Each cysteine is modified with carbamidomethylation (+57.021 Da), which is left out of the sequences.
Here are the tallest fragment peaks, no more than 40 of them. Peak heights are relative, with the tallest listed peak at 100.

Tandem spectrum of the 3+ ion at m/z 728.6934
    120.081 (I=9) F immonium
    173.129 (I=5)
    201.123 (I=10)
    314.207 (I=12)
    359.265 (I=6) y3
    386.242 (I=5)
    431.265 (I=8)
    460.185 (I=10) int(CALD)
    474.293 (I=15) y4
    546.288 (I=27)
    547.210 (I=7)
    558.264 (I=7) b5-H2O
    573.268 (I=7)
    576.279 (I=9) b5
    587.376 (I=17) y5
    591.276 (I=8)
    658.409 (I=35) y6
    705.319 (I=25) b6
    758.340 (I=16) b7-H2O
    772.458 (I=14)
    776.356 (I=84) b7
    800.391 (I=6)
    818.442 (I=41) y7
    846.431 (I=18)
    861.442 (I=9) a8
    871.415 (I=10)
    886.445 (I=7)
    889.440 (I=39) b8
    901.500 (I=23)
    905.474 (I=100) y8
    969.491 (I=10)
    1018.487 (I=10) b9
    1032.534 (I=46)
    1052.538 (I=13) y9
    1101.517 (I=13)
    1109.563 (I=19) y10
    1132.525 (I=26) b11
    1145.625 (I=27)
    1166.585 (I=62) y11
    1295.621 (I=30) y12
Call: GQDKFEAIEGGFSCALDLVK (near certain, 99%)
PTMs: only the fixed ones; Calculated monoisotopic mass: 2183.0569 Da; Precursor error: +0.7 ppm; Intensity explained: 69%; Bonds covered: 13 of 19; Protein: MTHFR SAM-binding regulatory domain-containing protein (PPAR00522_LOCUS14581, A0A7S0YJX9); Protein positions: 117-136

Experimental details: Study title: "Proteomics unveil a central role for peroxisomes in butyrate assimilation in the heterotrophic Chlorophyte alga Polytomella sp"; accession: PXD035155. In terms of species, the sample is from Polytomella sp. SAG 198.80. Experimental condition: strain: SAG 198.80; material: cells; medium: HBP medium with butyrate (1 gC/L); time: exponential growth phase. The digesting enzyme was trypsin. Data acquired on Q Exactive HF.